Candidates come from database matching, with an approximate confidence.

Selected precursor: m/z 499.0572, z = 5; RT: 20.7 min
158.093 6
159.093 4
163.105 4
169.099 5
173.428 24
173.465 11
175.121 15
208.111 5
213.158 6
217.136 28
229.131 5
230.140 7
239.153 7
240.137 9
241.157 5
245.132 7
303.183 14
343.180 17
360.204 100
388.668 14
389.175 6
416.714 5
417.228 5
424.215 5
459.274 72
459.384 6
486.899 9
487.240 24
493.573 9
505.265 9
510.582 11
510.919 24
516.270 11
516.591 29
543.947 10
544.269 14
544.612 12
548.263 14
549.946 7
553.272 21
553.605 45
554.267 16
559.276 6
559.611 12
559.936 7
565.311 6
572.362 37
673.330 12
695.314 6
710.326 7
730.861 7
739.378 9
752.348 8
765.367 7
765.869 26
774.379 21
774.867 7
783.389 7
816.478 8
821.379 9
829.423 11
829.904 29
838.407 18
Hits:
  QKENETNAGRPHNAQPFLVGGAR, probable
Modified residues: none
Chemical formula: C105H167N37O34
Calculated mass: 2490.2476 Da
Matched intensity: 55%
Backbone bonds with an ion: 8 of 22
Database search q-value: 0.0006
Species: Fusobacterium nucleatum
Precursor neutral mass: 2490.250 Da
Peak annotations:
360.204  y4
459.274  y5
572.362  y6
829.904  b15-NH3^2+
516.591  b14^3+
217.136  int. PF-CO
765.869  b14-NH3^2+
774.379  b14^2+
838.407  b15^2+
343.180  y4-NH3
175.121  y1
548.263  int. PHNAQ
303.183  y3
673.330  b12-NH3^2+
240.137  b2-NH3
816.478  y8
765.367  b14-H2O^2+
245.132  int. PF
230.140  y5^2+
239.153  b2-H2O
565.311  y11^2+
158.093  y1-NH3
559.276  b15^3+
229.131  y2-NH3

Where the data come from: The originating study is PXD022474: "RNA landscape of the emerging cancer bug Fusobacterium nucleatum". Source organism: Fusobacterium nucleatum subsp. nucleatum ATCC 23726. The sample: strain: ATCC 23726. Proteins were digested with trypsin. Instrument and fragmentation method: Orbitrap Fusion, HCD.